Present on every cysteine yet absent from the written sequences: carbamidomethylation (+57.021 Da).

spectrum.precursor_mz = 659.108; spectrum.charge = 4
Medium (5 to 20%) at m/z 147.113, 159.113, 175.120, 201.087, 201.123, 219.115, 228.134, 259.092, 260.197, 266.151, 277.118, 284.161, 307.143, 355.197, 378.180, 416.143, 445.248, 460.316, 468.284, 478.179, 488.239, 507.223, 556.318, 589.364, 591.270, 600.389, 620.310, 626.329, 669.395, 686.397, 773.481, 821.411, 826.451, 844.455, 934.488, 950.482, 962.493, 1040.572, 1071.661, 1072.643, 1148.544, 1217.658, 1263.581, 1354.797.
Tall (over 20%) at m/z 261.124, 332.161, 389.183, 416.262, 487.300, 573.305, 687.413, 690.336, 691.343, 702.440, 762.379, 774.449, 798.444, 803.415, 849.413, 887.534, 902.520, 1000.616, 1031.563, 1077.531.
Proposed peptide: M(ox)VACIVLFEAEPSVALISSLAGALR 99%
Theoretical neutral mass: 2632.3968 Da
Matched intensity: 39%
Bonds covered: 15 of 24
Observed mass: 2632.403 Da
Residues whose order the peaks leave open: M1-C4, E9-E11, P12-V14, G22-L24
Matched peaks: y1 = 175.120 | a2 = 219.115 | int PSV-18 = 266.151 | int PSV = 284.161 | int PSVA = 355.197 | y4 = 416.262 | int PSVAL = 468.284 | b4 = 478.179 | y5 = 487.300 | b5 = 591.270 | y6 = 600.389 | y7-18 = 669.395 | y7 = 687.413 | b6 = 690.336 | y8 = 774.449 | b7 = 803.415 | y9 = 887.534 | b8 = 950.482 | y10 = 1000.616 | y11 = 1071.661 | y14 = 1354.797

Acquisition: Organism(s): Danio rerio. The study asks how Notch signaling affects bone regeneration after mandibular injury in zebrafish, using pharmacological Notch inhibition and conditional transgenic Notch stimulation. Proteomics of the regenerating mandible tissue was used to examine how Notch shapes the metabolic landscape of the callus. Sample details: material: regenerating mandible tissue. Cleaved with trypsin. Source instrument: Q Exactive HF. These are deconvoluted peaks, so an ion of higher charge, the precursor included, can appear at its 1+ m/z.